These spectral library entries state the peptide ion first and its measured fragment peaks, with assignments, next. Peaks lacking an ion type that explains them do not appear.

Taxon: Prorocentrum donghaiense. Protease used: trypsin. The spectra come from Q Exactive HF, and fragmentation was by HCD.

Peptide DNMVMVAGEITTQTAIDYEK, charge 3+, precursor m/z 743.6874
> 101.071 <270> <Q immonium>
> 102.055 <400> <E immonium>
> 104.053 <279> <M immonium>
> 129.102 <442> <y1-H2O>
> 130.086 <182> <y1-NH3>
> 136.075 <681> <Y immonium>
> 147.113 <315> <y1>
> 230.077 <999> <b2>
> 361.117 <472> <b3>
> 439.220 <159> <y3>
> 460.184 <196> <b4>
> 554.245 <217> <y4>
> 667.326 <174> <y5>
> 738.368 <102> <y6>
> 839.417 <182> <y7>
> 1169.569 <169> <y10>
Confidence: 99%